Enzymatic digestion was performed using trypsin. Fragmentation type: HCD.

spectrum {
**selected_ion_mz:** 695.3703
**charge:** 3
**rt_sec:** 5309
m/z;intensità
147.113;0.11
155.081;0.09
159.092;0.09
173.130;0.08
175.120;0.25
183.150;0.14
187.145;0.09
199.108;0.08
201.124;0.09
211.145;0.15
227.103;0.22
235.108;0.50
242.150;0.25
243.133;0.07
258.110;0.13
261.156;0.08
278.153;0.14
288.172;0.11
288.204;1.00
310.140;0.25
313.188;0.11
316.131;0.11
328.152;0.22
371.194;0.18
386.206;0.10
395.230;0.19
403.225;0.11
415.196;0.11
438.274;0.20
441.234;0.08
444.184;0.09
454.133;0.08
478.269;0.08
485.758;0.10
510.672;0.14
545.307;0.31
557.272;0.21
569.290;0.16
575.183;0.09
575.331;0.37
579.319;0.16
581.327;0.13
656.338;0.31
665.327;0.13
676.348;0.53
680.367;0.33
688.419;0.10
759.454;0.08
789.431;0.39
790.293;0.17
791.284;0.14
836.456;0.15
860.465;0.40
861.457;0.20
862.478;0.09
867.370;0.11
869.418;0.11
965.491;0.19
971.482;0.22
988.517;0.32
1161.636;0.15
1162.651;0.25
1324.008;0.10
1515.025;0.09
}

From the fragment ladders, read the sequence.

The precursor ion (m/z 695.3703, charge 3+) has a neutral mass of 2083.089 Da.

Start at 19.018 (water plus a proton) and follow the y series from the C-terminus:
y1 175.120: +156.102 = R
y2 288.204: +113.084 = L/I
y3 403.225: +115.021 = D
y5 545.307: +142.082 = possibly A + A
y6 676.348: +131.041 = M
y7 789.431: +113.083 = L/I
y8 860.465: +71.034 = A
y9 988.517: +128.052 = Q
Step from the final y ion to the whole peptide (MH+): 1095.58 = a gap of unknown composition

The b ladder begins at 1.007 (a proton) and is read from the N-terminus:
b2 242.150: +241.143 = tentatively L/I + Q, order unknown
b3 371.194: +129.044 = E
b4 557.272: +186.078 = W
b5 656.338: +99.066 = V

b 656.338 plus y 988.517 differs from the neutral mass plus two protons by 440.25 = a gap of unknown composition

The steps fix [gap 241.143]EWV[gap 440.25]QALM[gap 142.082]DLR, where a mass stands for residues that they leave open. Any L could be I.

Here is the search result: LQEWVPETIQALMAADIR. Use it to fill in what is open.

- LQ: calculated 241.143, observed 241.143
- PETI: calculated 440.227, observed 440.25
- AA: calculated 142.074, observed 142.082
Peptide mass: 2083.077 Da (calculated).

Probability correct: 99%
Assigned peaks:
ion	m/z
imm W	159.092
y1	175.120
int(PE-CO)	199.108
int(PE)	227.103
b2	242.150
int(QE)	258.110
y2	288.204
int(PET-H2O)	310.140
int(IQA)	313.188
int(EW)	316.131
int(PET)	328.152
b3	371.194
y3-NH3	386.206
y3	403.225
int(EWV)	415.196
int(PETI)	441.234
y9-H2O(2+)	485.758
y5	545.307
b4	557.272
int(PETIQ)	569.290
b5	656.338
y6	676.348
y7	789.431
y8	860.465
b8-H2O	965.491
y9-NH3	971.482
y9	988.517